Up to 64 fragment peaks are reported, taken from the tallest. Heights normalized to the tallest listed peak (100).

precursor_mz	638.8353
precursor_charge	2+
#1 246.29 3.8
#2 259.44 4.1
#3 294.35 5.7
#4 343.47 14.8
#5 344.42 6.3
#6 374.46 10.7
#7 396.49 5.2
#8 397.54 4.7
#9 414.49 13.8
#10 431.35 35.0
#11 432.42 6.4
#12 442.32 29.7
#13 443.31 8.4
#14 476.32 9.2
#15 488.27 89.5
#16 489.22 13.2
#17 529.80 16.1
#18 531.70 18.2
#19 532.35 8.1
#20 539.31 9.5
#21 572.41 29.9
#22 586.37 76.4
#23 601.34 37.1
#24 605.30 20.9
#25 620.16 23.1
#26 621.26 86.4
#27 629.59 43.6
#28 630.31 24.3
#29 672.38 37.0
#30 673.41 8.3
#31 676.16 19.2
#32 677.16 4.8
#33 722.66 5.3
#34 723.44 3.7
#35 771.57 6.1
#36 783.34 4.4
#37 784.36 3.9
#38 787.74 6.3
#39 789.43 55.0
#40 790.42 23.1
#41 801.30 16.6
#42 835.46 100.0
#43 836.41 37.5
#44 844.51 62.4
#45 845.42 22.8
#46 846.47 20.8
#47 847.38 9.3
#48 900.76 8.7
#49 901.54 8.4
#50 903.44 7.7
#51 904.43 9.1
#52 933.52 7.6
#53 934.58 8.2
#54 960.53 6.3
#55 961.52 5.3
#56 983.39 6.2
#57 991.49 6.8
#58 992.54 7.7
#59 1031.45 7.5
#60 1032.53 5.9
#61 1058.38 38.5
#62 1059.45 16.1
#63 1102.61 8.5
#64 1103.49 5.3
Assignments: b4 (431.35); b4 isotope (432.42); b5 (488.27); b5 isotope (489.22); b6 (601.34); prec-H2O++ (629.59); y7-H2O (771.57); y7 (789.43); y7 isotope (790.42); y8 (846.47); y8 isotope (847.38); y9 (933.52); b11 (1102.61); b11 isotope (1103.49)
Proposed sequence: [Acetyl]-TLSSGLPM[Oxidation]GSLR (confidence 90%)
Formula: C53H93N15O19S | Theoretical neutral mass: 1275.6493 Da | Mass error: +5.3 ppm | Matched intensity: 29% | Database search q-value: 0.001 | Protein match: Sll1675 protein (sll1675, P72786) | Observed mass: 1275.656 Da

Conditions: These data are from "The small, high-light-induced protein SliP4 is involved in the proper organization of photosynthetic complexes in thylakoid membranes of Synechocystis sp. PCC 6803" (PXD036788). Source organism: Synechocystis sp. PCC 6803. Protein digestion was performed with trypsin. Measurements were performed with LTQ Orbitrap Velos as the instrument. MS2 resolution: low (0.5 m/z tolerance).